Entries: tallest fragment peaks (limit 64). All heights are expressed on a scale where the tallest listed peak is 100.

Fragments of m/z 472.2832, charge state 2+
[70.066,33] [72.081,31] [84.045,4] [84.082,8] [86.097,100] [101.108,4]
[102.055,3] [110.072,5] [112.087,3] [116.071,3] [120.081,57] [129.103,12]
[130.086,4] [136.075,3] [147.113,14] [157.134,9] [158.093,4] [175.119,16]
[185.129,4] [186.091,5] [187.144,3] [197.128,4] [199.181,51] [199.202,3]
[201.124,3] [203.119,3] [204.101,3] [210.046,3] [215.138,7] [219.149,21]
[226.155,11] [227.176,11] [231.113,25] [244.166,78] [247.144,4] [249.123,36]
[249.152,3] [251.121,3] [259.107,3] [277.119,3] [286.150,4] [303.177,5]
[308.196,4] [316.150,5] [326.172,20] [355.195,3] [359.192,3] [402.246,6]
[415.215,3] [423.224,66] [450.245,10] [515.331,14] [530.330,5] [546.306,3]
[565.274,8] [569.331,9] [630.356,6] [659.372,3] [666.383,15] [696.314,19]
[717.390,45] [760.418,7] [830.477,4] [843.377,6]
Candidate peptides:
* LISDLVAGR (firm)
Molecular formula: C41H74N12O13
Explained intensity: 35%
Cleavages seen: 7 of 8
From protein: Glycine--tRNA ligase (gars-1, Q10039)
Protein's organism: Caenorhabditis elegans
Precursor neutral mass: 942.552 Da
Stretches of unproven order: A7-G8
Fragment matches:
72.081 imm V
86.097 imm L/I
112.087 imm R-NH3
158.093 y1-NH3
175.119 y1
199.181 a2
227.176 b2
286.150 y3-NH3
303.177 y3
316.150 int ISD
402.246 y4
515.331 y5
630.356 y6
717.390 y7
830.477 y8

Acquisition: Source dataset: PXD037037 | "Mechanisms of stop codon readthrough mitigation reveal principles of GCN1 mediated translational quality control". The study covers Caenorhabditis elegans and Homo sapiens. The digest was prepared with trypsin. Instrument and fragmentation method: Q Exactive HF, HCD.